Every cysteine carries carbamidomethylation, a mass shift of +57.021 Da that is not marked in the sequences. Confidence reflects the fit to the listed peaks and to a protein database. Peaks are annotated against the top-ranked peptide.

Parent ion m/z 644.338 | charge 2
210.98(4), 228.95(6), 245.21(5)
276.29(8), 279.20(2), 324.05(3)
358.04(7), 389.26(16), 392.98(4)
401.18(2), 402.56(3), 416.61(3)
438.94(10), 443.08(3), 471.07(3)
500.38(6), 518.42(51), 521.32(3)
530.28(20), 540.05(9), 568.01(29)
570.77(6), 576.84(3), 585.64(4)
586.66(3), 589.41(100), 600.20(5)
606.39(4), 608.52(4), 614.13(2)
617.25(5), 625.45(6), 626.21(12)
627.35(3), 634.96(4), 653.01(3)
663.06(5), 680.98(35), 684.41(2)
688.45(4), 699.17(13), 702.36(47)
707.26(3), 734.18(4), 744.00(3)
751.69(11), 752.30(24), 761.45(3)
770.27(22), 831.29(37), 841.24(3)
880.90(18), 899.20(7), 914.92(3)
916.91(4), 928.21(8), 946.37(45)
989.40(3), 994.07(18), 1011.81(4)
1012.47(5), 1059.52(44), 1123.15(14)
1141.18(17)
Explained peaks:
mz,ion
276.29,y2
389.26,y3
518.42,y4
589.41,y5
702.36,y6
831.29,y7
946.37,y8
1059.52,y9
530.28,y9^2
228.95,b2
699.17,b6
770.27,b7
1012.47,b9
684.41,y6-H2O
210.98,b2-H2O
324.05,b3-H2O
438.94,b4-H2O
568.01,b5-H2O
752.30,b7-H2O
Likeliest peptide: EVLDEIAELEK (confidence 99%)
Chemical formula: C56H94N12O22 | Share of listed intensity explained: 63% | Backbone bonds with an ion: 8 of 10 | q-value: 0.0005 | Neutral mass: 1286.661 Da | Order not fixed by the main ion series: E1-V2, E10-K11

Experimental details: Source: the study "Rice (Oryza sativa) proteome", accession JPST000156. The sample was prepared from Oryza sativa. Tryptic digests of cultured rice cell proteins, optionally fractionated by SCX or IEF; nanoLC-MS/MS on an LTQ Orbitrap hybrid ion trap-orbitrap. Recorded for this sample: material: undifferentiated cultured cells; extract: tryptic digest; fraction: SCX fraction 2. The protease here was trypsin. These spectra were measured on LTQ Orbitrap. Low-resolution MS/MS; allow 0.5 m/z on fragment masses.